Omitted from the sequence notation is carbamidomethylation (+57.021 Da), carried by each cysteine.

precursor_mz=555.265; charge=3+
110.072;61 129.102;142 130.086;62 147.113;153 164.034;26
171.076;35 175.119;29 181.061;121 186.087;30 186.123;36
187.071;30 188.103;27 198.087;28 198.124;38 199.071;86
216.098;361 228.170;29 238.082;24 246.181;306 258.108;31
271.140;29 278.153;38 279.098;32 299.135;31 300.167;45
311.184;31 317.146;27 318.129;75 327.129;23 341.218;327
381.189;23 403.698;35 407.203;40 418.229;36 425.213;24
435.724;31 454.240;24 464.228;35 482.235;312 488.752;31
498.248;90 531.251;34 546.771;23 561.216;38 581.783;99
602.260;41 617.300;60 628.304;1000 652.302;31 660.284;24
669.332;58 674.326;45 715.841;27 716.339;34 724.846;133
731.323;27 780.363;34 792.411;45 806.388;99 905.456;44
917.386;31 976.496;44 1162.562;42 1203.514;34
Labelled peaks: y1 +K = 147.11; y2 +V = 246.18; y4 +GD = 418.23; y6 +NH = 669.33; y7 +H = 806.39; y7++ = 403.70; y8 +V = 905.46; y9 +A = 976.50; y9++ = 488.75; y11 +GE = 1162.56; y11++ = 581.78; y12++ +A = 617.30; y13++ +N = 674.33; y14++ +T = 724.85; b2 +SQ = 216.10; b3 +T = 317.15; y1-H2O = 129.10; y1-NH3 = 130.09; y2-H2O = 228.17; y14-H2O++ = 715.84; y14-NH3++ = 716.34; y15-NH3++ = 780.36; b2-H2O = 198.09; b2-NH3 = 199.07; b3-H2O = 299.14; a2 = 188.10; internal NA = 186.09; internal GE = 187.07; internal AGE = 258.11; imm H = 110.07
Plausible peptides:
  SQTNAGEAVHNHGDVK - secure, 99%
Formula: C67H106N24O26
Matched intensity: 44%
Backbone bonds with an ion: 11 of 15
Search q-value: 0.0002
Observed mass: 1662.773 Da
Order not fixed by the main ion series: S1-Q2, G6-E7, N11-H12, G13-D14

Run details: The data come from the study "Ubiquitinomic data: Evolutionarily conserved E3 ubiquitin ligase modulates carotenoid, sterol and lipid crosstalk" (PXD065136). Taxon: Phaffia rhodozyma. Sample details: strain: CBS 6938; material: cells; time: 12 h culture; extract: K-ε-GG ubiquitin remnant peptide enrichment. The sample was digested using trypsin. The fragmentation method was HCD, and the measurements were made on Q Exactive HF-X.